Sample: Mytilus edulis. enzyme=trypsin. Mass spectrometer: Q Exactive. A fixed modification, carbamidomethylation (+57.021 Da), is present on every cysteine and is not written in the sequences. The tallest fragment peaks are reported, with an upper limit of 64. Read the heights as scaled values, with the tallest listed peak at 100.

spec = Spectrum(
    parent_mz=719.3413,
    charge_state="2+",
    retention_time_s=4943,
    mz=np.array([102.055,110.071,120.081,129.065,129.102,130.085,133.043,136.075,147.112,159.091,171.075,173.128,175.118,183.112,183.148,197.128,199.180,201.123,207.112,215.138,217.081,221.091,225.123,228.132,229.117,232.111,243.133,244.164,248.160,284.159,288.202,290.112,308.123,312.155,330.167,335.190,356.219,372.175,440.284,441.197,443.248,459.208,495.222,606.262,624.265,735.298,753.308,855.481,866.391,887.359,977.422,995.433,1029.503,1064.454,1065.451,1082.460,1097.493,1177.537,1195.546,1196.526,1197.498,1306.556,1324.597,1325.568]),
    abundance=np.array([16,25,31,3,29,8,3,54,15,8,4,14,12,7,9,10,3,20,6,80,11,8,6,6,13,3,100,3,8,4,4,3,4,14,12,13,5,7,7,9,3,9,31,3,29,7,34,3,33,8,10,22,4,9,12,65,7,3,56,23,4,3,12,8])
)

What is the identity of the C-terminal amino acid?
Lysine [K].

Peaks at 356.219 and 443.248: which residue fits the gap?
Gap 87.029: serine (S), residue mass 87.032.

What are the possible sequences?
IELSELEECSTK (almost certain)

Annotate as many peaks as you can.
| m/z | ion |
|---|---|
| 147.11 | y1 |
| 248.16 | y2 |
| 335.19 | y3 |
| 495.22 | y4 |
| 624.27 | y5 |
| 753.31 | y6 |
| 866.39 | y7 |
| 995.43 | y8 |
| 1082.46 | y9 |
| 1195.55 | y10 |
| 1324.60 | y11 |
| 243.13 | b2 |
| 356.22 | b3 |
| 443.25 | b4 |
| 129.10 | y1-18 |
| 130.09 | y1-17 |
| 735.30 | y6-18 |
| 977.42 | y8-18 |
| 1064.45 | y9-18 |
| 1177.54 | y10-18 |
| 225.12 | b2-18 |
| 215.14 | a2 |
| 173.13 | internal-LS-28 |
| 183.11 | internal-LS-18 |
| 201.12 | internal-LS |
| 217.08 | internal-SE |
| 312.16 | internal-ELS-18 |
| 330.17 | internal-ELS |
| 372.18 | internal-ELE |
| 459.21 | internal-ELSE |
| 102.06 | E immonium |
| 133.04 | C(cam) immonium |